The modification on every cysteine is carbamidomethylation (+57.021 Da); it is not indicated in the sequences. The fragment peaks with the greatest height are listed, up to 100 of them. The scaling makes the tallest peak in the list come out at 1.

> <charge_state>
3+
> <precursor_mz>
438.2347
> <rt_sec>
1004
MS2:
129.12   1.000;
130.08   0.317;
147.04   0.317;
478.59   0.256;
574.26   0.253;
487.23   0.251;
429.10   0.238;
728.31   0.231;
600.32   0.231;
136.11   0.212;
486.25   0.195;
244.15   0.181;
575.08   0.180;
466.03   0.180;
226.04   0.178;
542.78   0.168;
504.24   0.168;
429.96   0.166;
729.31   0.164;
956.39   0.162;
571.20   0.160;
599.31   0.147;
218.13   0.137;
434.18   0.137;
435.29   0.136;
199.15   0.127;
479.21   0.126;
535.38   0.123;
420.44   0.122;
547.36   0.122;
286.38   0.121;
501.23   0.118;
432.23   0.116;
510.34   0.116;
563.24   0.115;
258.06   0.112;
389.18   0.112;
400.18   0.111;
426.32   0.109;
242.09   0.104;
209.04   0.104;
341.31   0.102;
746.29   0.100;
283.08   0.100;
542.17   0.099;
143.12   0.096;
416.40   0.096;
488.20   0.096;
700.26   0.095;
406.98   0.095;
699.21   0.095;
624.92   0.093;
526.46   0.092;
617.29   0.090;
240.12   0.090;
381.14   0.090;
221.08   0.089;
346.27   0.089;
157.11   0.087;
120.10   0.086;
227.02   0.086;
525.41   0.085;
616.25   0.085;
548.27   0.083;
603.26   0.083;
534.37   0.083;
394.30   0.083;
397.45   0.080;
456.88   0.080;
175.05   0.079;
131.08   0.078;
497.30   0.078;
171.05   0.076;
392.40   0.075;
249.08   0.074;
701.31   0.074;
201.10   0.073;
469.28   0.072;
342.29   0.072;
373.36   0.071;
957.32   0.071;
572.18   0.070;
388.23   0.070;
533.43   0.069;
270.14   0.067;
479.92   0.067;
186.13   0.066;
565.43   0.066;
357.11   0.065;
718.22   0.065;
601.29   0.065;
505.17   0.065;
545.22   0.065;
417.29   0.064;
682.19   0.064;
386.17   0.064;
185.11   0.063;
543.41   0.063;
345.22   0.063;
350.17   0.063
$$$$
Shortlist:
  DKISGLQHSEAK: near certain
Chemical formula: C55H93N17O20
Precursor error: +3.0 ppm
Backbone bonds with an ion: 9 of 11
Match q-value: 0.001
Protein match: Rootletin-like coiled-coil domain-containing protein (A0A913X998)
Location: 1675-1686
Observed mass: 1311.682 Da
Fragment annotation:
129.12,y1-H2O
147.04,y1
201.10,y2-NH3
218.13,y2
226.04,b2-H2O
244.15,b2
350.17,y6^2+
357.11,b3
434.18,y4
478.59,y9^2+
501.23,b5
535.38,y10^2+
571.20,y5
572.18,y5 isotope
599.31,y11^2+
699.21,y6
956.39,y9
957.32,y9 isotope

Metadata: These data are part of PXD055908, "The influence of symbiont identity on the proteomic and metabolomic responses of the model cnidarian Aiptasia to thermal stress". Sample species: Exaiptasia diaphana. Sample conditions: material: host tissue fraction (symbionts removed). The proteins had been digested by trypsin. Measured on Orbitrap Fusion Lumos (HCD). Fragment tolerance: 0.5 m/z.